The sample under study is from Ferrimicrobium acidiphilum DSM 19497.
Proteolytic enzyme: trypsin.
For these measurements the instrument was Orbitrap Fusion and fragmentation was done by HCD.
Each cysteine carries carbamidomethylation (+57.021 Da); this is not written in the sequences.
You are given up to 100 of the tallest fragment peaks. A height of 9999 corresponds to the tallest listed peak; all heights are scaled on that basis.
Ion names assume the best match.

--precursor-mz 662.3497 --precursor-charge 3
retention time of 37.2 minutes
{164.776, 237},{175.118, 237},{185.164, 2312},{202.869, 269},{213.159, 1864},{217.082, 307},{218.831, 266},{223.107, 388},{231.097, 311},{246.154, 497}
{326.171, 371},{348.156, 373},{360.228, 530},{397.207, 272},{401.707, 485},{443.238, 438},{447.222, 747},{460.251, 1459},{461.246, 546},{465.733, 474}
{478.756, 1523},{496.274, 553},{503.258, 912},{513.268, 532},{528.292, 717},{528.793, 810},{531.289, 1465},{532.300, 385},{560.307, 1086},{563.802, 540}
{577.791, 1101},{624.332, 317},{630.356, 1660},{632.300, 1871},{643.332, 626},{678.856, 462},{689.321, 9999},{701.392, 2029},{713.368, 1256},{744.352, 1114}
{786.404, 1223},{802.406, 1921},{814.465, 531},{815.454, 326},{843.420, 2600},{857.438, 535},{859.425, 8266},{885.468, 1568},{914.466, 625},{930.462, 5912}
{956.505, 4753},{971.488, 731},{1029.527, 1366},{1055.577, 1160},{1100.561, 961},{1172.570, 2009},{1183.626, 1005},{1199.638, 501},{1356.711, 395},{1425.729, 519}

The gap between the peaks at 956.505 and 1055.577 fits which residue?
Gap 99.072: valine (V), residue mass 99.068.

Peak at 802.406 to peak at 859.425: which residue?
Measured gap 57.019 versus residue mass 57.021: a match to glycine (G).

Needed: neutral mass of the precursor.
The calculation (m/z − 1.00728) × 3 returns 1984.027 Da.

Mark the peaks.
175.118 -> y1, 185.164 -> a2, 213.159 -> b2, 246.154 -> y2, 326.171 -> int. PEV, 348.156 -> int. FAE, 360.228 -> b3, 397.207 -> int. PEVA, 401.707 -> y7^2, 465.733 -> y9^2, 496.274 -> int. PEVAV, 503.258 -> y4, 560.307 -> b5, 632.300 -> y5, 689.321 -> y6, 713.368 -> y14^2, 786.404 -> b7, 802.406 -> y7, 859.425 -> y8, 885.468 -> b8, 930.462 -> y9, 956.505 -> b9, 1029.527 -> y10, 1055.577 -> b10, 1100.561 -> y11, 1183.626 -> b12, 1199.638 -> y12, 1425.729 -> y14

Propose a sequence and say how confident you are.
VIFAEPEVAVAGLGEQEAR (99%)

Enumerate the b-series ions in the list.
b2, b3, b5, b7, b8, b9, b10 and b12.

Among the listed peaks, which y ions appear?
y1, y2, y4, y5, y6, y7, y8, y9, y10, y11, y12 and y14.

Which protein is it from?
Dihydrolipoyl dehydrogenase (pdhD1, A0A0D8FUU0), residues 353 to 371.

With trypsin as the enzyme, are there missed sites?
Count: 0.